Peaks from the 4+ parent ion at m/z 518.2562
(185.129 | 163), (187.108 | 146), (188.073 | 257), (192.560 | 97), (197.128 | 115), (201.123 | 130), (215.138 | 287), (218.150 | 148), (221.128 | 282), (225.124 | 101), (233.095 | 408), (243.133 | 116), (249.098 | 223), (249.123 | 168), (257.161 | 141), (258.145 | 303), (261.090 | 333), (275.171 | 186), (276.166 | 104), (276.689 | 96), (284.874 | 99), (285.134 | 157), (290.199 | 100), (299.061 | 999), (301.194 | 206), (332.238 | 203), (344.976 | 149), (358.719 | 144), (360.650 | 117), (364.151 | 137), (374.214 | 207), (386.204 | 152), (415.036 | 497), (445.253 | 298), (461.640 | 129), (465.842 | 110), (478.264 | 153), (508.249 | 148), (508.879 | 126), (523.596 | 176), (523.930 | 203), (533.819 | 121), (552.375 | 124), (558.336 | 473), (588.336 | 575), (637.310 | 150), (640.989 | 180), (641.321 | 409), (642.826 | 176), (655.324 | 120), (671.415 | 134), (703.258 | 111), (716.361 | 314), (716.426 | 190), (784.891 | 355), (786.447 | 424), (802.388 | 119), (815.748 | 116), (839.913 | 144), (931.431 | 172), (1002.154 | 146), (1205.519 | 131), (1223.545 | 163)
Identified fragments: 233.095 -> a2 | 257.161 -> y2-H2O | 258.145 -> y2-NH3 | 261.090 -> b2 | 275.171 -> y2 | 358.719 -> y6^2 | 386.204 -> y3-H2O | 508.249 -> internal ELQH | 523.596 -> y12^3 | 523.930 -> y12^3 iso1 | 588.336 -> y5 | 642.826 -> y10^2 | 716.361 -> y11^2 | 716.426 -> y6 | 784.891 -> y12^2 | 839.913 -> y13-H2O^2
Proposed peptide: MELQHFFEEYKALEQK (prob. 90%)
Modifications: none
Monoisotopic mass: 2068.9928 Da
Bonds covered: 7 of 15
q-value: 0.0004
Protein match: inorganic diphosphatase (ppa, Q8KE67)
Position in protein: 93-108
Taxon: Chlorobaculum tepidum
Order taken from the database: M1-E2, L3-Q4, F7-Y10, A12-E14, Q15-K16

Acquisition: Species sampled: Chlorobaculum tepidum TLS. Sample conditions: material: whole cell lysate; time: 40 hours post incubation. Protease for the digest: trypsin. Fragmented by HCD.